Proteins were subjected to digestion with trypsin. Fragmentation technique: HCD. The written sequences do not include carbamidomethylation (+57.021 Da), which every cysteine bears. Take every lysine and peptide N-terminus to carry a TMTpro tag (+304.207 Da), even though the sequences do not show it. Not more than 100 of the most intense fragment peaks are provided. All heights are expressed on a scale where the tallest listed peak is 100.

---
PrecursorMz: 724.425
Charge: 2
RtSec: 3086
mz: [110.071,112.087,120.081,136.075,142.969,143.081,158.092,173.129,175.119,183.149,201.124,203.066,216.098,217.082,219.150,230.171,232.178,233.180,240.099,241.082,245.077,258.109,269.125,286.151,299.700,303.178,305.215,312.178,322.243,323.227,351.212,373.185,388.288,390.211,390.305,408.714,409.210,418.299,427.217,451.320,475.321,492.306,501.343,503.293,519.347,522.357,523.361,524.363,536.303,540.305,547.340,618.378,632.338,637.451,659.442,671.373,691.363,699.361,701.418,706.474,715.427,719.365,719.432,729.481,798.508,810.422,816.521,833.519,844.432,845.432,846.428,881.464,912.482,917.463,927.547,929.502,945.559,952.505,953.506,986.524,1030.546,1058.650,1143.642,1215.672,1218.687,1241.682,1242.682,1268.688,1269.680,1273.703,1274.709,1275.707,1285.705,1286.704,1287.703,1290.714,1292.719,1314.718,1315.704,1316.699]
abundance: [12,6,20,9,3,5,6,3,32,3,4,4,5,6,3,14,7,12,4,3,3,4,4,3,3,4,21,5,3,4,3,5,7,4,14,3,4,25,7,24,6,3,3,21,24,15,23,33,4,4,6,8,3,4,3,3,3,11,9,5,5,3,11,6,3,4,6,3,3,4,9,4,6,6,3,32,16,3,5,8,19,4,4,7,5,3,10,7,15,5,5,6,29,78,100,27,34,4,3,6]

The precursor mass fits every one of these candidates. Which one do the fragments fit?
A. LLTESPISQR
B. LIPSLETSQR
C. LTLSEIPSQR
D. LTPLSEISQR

D, that is, LTPLSEISQR. Count the b and y ions that match: 10 for A, 7 for B, 9 for C and 14 for D.

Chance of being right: 99%
Annotation: 175.119 (y1), 303.178 (y2), 390.211 (y3), 503.293 (y4), 632.338 (y5), 719.365 (y6), 929.502 (y8), 1030.546 (y9), 418.299 (b1), 519.347 (b2), 729.481 (b4), 816.521 (b5), 945.559 (b6), 1058.650 (b7), 158.092 (y1-NH3), 286.151 (y2-NH3), 373.185 (y3-NH3), 912.482 (y8-NH3), 501.343 (b2-H2O), 798.508 (b5-H2O), 927.547 (b6-H2O), 390.305 (a1), 715.427 (precursor-H2O++), 427.217 (internal PLSE), 540.305 (internal PLSEI), 112.087 (Imm-R-NH3), 305.215 (cleaved tag)